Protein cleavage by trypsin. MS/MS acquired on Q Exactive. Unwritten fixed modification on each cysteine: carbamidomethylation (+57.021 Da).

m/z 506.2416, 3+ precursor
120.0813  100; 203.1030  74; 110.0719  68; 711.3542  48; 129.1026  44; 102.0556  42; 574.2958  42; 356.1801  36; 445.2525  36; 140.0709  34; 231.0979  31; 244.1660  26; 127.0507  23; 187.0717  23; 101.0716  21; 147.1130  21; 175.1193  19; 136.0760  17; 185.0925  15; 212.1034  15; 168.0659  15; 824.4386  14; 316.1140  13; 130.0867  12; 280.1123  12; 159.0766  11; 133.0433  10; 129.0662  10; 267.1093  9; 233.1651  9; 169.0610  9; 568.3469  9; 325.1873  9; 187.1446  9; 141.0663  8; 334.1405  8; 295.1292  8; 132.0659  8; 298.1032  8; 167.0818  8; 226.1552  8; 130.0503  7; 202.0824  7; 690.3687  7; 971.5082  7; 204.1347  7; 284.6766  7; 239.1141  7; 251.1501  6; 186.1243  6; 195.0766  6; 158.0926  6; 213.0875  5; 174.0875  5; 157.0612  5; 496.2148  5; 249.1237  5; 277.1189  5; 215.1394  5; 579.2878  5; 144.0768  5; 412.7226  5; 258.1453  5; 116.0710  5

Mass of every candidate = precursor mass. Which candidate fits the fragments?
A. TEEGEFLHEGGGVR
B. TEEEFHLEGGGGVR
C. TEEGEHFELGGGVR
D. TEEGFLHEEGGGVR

Best fit: A
Matched b and y ions stand at 10 for A, 4 for B, 5 for C and 5 for D.

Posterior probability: 99%
Annotated peaks: 175.1193 y1 | 445.2525 y5 | 574.2958 y6 | 711.3542 y7 | 356.1801 y7^2+ | 824.4386 y8 | 412.7226 y8^2+ | 971.5082 y9 | 579.2878 y11^2+ | 231.0979 b2 | 158.0926 y1-NH3 | 213.0875 b2-H2O | 203.1030 a2 | 159.0766 internal EG-CO | 169.0610 internal EG-H2O | 187.0717 internal EG | 239.1141 internal HE-CO | 249.1237 internal EF-CO | 251.1501 internal LH | 267.1093 internal HE | 277.1189 internal EF | 298.1032 internal EEG-H2O | 316.1140 internal EEG | 334.1405 internal GEF | 102.0556 imm(E) | 110.0719 imm(H) | 120.0813 imm(F)